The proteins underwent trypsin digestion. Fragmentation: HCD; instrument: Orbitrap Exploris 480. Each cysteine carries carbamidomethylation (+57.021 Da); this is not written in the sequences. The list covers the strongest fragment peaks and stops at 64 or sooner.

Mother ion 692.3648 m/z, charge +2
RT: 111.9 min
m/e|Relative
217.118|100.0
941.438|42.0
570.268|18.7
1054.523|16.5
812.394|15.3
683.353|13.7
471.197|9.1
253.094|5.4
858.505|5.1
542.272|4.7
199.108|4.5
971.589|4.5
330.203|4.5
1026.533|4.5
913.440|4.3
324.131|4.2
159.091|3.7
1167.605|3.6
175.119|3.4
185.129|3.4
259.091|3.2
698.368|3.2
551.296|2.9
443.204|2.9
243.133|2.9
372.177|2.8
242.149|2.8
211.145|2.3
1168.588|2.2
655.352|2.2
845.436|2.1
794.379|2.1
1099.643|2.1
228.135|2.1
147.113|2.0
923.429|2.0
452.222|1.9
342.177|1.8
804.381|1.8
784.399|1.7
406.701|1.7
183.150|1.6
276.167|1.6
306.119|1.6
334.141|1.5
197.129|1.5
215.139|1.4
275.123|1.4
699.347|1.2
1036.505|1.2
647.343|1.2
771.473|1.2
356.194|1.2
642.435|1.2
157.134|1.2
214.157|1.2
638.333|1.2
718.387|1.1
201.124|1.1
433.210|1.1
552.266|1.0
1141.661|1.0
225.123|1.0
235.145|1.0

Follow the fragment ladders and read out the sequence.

In neutral form, the 2+ precursor at m/z 692.3648 has a mass of 1382.715 Da.

Series: b; read from: N-terminus; start: a proton (1.007):
b2 253.094: +252.087 = possibly D + H
b3 324.131: +71.037 = A
b4 471.197: +147.066 = F
b5 570.268: +99.071 = V
b6 683.353: +113.085 = L/I
b7 812.394: +129.041 = E
b8 941.438: +129.044 = E
b9 1054.523: +113.085 = L/I
b10 1167.605: +113.082 = L/I
Mass difference, last b ion to MH+ minus H2O: 198.11 = possibly P + T

Combined: (252.087 Da)AFVLEELL(198.11 Da). These steps give only the mass of each gap. Mass does not tell L from I, so L stands for either.

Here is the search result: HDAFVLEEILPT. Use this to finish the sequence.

The gap of 252.087 is HD, calculated 252.086.
The gap of 198.11 is PT, calculated 198.100.
Whole peptide: calculated 1382.708 Da, measured 1382.715.

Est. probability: 99%
Peaks accounted for: {"183.150": "int LP-CO", "199.108": "y2-H2O", "211.145": "int LP", "215.139": "int LE-CO", "217.118": "y2", "225.123": "int LE-H2O", "243.133": "int LE", "253.094": "b2", "259.091": "int EE", "306.119": "b3-H2O", "324.131": "b3", "330.203": "y3", "334.141": "int DAF", "342.177": "b6 2+", "372.177": "int LEE", "406.701": "b7 2+", "433.210": "int DAFV", "443.204": "a4", "471.197": "b4", "542.272": "a5", "570.268": "b5", "655.352": "a6", "683.353": "b6", "784.399": "a7", "794.379": "b7-H2O", "812.394": "b7", "913.440": "a8", "923.429": "b8-H2O", "941.438": "b8", "1026.533": "a9", "1036.505": "b9-H2O", "1054.523": "b9", "1167.605": "b10"}